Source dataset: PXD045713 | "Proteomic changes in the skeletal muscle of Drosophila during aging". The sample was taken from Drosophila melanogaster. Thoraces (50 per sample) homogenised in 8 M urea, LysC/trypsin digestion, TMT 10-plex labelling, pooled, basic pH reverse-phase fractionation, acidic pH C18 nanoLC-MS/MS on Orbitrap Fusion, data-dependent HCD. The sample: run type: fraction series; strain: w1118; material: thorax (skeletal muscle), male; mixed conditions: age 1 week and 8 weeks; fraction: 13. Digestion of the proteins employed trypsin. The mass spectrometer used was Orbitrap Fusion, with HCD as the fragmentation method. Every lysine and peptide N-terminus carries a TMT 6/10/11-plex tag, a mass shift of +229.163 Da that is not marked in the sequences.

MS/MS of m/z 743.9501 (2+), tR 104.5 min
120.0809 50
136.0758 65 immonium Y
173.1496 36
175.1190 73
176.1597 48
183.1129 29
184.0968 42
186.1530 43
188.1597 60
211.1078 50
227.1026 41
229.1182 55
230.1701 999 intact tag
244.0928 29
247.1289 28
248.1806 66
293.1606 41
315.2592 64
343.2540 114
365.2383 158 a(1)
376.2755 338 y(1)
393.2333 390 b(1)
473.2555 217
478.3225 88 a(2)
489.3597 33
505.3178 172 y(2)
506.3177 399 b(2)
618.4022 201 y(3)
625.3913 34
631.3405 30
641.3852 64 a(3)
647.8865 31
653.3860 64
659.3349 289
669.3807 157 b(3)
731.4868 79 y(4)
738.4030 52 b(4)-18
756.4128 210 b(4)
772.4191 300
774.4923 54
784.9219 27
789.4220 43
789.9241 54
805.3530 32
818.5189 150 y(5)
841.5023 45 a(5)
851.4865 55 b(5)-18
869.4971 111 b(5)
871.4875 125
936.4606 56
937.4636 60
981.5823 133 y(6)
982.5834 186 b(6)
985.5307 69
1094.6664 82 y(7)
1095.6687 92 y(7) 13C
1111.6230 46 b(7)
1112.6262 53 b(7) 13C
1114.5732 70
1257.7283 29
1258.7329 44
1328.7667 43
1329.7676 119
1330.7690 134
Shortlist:
1. YLYSILEK (99%)
PTMs: only the fixed ones | Formula: C66[13C]8H117N11[15N]2O18 | Precursor mass error: +0.5 ppm | Bond coverage: 7 of 7 | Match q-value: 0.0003 | Protein match: Protein CLEC16A homolog (ema, Q9VEV4) | Protein positions: 27-34 | Taxon: Drosophila melanogaster | Precursor neutral mass: 1485.886 Da | Residues the ladder does not order: none